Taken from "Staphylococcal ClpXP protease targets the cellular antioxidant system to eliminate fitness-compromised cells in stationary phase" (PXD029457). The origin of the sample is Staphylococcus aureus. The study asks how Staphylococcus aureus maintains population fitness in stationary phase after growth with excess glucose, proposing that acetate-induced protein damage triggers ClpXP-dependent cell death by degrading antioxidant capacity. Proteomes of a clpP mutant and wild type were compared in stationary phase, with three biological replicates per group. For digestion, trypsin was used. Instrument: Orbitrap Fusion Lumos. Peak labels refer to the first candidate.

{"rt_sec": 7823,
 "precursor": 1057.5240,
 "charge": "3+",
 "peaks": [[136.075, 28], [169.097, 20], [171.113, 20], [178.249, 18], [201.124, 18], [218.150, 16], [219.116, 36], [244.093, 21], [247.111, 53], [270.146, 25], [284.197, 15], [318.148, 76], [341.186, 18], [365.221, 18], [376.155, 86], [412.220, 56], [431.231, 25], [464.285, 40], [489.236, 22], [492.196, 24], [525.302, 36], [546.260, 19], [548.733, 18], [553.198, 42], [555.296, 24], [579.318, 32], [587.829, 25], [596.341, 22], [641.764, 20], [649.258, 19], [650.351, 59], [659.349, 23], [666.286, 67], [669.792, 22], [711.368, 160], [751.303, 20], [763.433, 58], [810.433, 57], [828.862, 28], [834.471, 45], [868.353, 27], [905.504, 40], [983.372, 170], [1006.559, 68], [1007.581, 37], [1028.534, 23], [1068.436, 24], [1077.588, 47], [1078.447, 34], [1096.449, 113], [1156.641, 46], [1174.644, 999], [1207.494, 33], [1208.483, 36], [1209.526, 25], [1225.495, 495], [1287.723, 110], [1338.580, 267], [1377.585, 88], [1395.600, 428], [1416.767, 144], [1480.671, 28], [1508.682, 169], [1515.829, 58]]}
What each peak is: 218.150 is y2, 365.221 is y3, 464.285 is y4, 579.318 is y5, 650.351 is y6, 763.433 is y7, 834.471 is y8, 905.504 is y9, 1006.559 is y10, 1077.588 is y11, 1174.644 is y12, 587.829 is y12^2, 1287.723 is y13, 1416.767 is y14, 1515.829 is y15, 244.093 is b2, 553.198 is b5, 666.286 is b6, 868.353 is b8, 983.372 is b9, 492.196 is b9^2, 1096.449 is b10, 548.733 is b10^2, 1225.495 is b11, 1338.580 is b12, 669.792 is b12^2, 1395.600 is b13, 1508.682 is b14, 201.124 is y2-NH3, 1156.641 is y12-H2O, 649.258 is b6-NH3, 1078.447 is b10-H2O, 1207.494 is b11-H2O, 1208.483 is b11-NH3, 1377.585 is b13-H2O, 169.097 is internal PA, 171.113 is internal LG, 219.116 is internal M[+15.9949]V-CO, 247.111 is internal M[+15.9949]V, 270.146 is internal PAT, 284.197 is internal LGI, 318.148 is internal GIM[+15.9949], 376.155 is internal M[+15.9949]VE, 412.220 is internal PATAA, 431.231 is internal LGIM[+15.9949], 489.236 is internal IM[+15.9949]VE, 525.302 is internal PATAAL
Hits:
  NEGHDISDDIELGIM[+15.9949]VEIPATAALADVFAK, probability 99%
Modified residues: oxidation on M15; Formula: C138H220N34O49S; Monoisotopic mass: 3169.5489 Da; Precursor mass error: +0.4 ppm; Bonds covered: 24 of 29; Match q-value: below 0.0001